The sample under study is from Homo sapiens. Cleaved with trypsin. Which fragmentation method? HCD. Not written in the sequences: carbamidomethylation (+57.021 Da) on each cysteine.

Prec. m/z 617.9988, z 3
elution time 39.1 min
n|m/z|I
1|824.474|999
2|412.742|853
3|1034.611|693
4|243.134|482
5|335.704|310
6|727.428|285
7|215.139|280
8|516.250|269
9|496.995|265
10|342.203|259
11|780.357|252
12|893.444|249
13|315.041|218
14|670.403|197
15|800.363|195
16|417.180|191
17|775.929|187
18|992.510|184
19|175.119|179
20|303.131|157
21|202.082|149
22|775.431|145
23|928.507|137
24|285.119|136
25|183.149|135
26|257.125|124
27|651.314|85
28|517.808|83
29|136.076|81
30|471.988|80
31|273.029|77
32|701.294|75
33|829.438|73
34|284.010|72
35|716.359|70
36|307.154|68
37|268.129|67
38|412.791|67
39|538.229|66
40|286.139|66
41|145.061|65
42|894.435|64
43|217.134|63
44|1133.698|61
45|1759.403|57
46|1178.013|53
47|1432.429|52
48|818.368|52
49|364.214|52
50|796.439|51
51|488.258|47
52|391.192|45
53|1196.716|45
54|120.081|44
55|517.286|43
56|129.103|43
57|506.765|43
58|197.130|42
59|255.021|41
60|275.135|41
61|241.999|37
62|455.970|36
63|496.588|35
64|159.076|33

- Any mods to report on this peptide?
  Nope.

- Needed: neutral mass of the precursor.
  The calculation (m/z − 1.00728) × 3 returns 1850.975 Da.

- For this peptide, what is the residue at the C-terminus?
  R, arginine.

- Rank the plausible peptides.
  * SGGTPTSMVPIPGPVGNKR | firm, 99%

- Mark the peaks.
  145.061	b2
159.076	internal GT
175.119	y1
197.130	internal VP
202.082	b3
268.129	internal PTS-H2O
275.135	a4
285.119	b4-H2O
286.139	internal PTS
303.131	b4
335.704	y6++
364.214	y7++
412.742	y8++
417.180	internal PTSM
516.250	internal PTSMV
517.808	y10++
670.403	y6
701.294	b8-H2O
727.428	y7
775.431	y15++
775.929	y15++ isotope
800.363	b9-H2O
818.368	b9
824.474	y8
1034.611	y10

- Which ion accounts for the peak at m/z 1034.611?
  The ion observed at m/z 1034.611 is y10. It represents the last 10 residues (PIPGPVGNKR), charge 1+.

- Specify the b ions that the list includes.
  b2, b3, b4 and b9.